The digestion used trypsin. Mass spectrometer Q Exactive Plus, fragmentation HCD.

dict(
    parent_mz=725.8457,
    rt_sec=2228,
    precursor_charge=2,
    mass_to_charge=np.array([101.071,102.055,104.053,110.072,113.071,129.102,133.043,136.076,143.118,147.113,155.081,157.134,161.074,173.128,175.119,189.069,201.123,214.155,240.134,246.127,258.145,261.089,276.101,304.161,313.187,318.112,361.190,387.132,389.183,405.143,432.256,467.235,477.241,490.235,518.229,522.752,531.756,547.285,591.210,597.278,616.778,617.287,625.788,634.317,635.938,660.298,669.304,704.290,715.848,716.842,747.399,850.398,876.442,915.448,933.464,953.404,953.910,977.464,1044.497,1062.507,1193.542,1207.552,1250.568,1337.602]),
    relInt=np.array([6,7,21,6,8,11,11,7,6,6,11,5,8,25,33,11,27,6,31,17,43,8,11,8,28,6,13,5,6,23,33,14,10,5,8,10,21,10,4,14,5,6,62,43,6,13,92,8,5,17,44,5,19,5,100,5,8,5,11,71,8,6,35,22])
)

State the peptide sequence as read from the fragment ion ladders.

From precursor m/z 725.8457 and charge 2+, the neutral mass comes to 1449.677 Da.

Take water plus a proton (19.018) as the start and read the y series from the C-terminus:
y1 175.119: +156.101 = R
y2 304.161: +129.042 = E
y3 432.256: +128.095 = K
y4 547.285: +115.029 = D
y5 634.317: +87.032 = S
y6 747.399: +113.082 = L/I
y7 876.442: +129.043 = E
y8 933.464: +57.022 = G
y9 1062.507: +129.043 = E
y10 1193.542: +131.035 = M
y11 1250.568: +57.026 = G
y12 1337.602: +87.034 = S
Delta mass, final y ion to intact peptide (MH+): 113.08 = L/I

Here is the b series, read from the N-terminus and starting from a proton (1.007):
b2 201.123: +200.116 = possibly L/I + S, or T + V (order not shown)
b3 258.145: +57.022 = G
b4 389.183: +131.038 = M
b5 518.229: +129.046 = E
b? 704.290: +186.061 = possibly W, or A + D, or E + G (order not shown)

Answer: the peptide is ISGMEGELSDKER, with calculated mass 1449.677 Da. The masses do not tell L from I, so that choice is not read from the ladders.

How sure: 99%
Peak identities: 175.12 y1 | 304.16 y2 | 432.26 y3 | 547.29 y4 | 634.32 y5 | 747.40 y6 | 876.44 y7 | 933.46 y8 | 467.24 y8++ | 1062.51 y9 | 531.76 y9++ | 1193.54 y10 | 597.28 y10++ | 1250.57 y11 | 625.79 y11++ | 1337.60 y12 | 669.30 y12++ | 201.12 b2 | 258.15 b3 | 389.18 b4 | 518.23 b5 | 704.29 b7 | 617.29 y5-NH3 | 915.45 y8-H2O | 1044.50 y9-H2O | 522.75 y9-H2O++ | 616.78 y11-H2O++ | 660.30 y12-H2O++ | 240.13 b3-H2O | 173.13 a2 | 361.19 a4 | 490.24 a5 | 716.84 precursor-H2O++ | 161.07 int GM-CO | 189.07 int GM | 261.09 int ME | 276.10 int SGM | 318.11 int GME | 405.14 int SGME | 102.06 immonium E | 104.05 immonium M